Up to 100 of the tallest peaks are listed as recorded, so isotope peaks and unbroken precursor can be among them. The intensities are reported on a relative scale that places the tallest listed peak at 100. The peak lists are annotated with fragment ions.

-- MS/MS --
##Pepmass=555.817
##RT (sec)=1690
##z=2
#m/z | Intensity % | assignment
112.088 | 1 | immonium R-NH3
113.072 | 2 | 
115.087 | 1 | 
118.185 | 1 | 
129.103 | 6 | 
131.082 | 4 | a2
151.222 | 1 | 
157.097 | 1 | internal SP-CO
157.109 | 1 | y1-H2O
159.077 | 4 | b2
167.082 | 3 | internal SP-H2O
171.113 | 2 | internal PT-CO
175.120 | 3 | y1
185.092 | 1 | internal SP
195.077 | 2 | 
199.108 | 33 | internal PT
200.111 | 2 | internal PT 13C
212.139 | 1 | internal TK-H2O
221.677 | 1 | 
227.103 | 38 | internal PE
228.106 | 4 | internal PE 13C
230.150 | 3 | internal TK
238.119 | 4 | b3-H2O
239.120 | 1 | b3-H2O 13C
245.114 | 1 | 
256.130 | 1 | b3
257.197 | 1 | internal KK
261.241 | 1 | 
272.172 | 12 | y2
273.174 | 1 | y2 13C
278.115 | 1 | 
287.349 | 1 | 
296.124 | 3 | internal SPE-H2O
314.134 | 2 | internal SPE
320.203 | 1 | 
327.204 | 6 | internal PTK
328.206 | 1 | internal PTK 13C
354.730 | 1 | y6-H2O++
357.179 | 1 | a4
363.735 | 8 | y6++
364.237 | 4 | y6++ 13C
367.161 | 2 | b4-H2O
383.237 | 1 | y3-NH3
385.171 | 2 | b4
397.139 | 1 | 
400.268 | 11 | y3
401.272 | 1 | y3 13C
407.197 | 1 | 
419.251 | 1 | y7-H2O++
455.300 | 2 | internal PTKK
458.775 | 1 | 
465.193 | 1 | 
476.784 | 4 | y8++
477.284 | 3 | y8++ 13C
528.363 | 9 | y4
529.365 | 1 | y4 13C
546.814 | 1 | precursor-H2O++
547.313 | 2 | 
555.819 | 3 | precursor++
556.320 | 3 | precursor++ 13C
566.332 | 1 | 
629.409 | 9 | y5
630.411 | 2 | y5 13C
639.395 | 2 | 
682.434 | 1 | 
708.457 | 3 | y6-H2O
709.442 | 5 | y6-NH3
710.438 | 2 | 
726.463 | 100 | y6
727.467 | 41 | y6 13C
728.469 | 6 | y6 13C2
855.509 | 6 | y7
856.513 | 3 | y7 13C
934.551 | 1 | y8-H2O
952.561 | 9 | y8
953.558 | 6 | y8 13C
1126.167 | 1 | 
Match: ASPEPTKKPR - confident, 99%
Modifications: none
Calculated monoisotopic mass: 1109.6193 Da
Explained intensity: 94%
Bond coverage: 8 of 9
Organism: Homo sapiens
Stretches of unproven order: A1-S2

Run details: This one is from Homo sapiens. Fragmentation was done with HCD.